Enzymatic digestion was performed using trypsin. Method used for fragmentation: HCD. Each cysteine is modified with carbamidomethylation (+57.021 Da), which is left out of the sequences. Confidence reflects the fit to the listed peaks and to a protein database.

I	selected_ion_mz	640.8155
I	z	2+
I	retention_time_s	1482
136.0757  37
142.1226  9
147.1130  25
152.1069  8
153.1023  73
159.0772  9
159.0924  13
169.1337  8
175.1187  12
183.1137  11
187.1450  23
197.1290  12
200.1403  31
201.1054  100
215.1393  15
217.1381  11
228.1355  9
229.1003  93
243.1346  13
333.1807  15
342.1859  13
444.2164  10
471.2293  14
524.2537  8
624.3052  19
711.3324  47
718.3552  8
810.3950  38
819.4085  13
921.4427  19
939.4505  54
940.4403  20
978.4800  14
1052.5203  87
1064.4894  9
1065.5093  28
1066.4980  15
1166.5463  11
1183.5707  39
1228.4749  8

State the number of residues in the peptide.
11 residues long.

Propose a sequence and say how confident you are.
PMIEVSYQGEK
Certainty: secure, 99%
Lower-ranked matches: none close

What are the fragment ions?
y1 at 147.1130, y3 at 333.1807, y5 at 624.3052, y6 at 711.3324, y7 at 810.3950, y8 at 939.4505, y9 at 1052.5203, y10 at 1183.5707, b2 at 229.1003, b3 at 342.1859, b4 at 471.2293, y4-NH3 at 444.2164, y8-H2O at 921.4427, y10-NH3 at 1166.5463, a2 at 201.1054, IE-CO internal at 215.1393, IE internal at 243.1346, Y immonium at 136.0757

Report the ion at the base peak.
The identity of the m/z 201.1054 peak is a2: the first 2 residues (PM), charge 1+, minus CO.

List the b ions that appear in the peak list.
b2, b3 and b4.

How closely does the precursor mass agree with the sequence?
Calc. m/z 640.8132, error +3.6 ppm.

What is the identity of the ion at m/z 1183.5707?
m/z 1183.5707 is assigned as y10, that is, the last 10 residues (MIEVSYQGEK), charge 1+.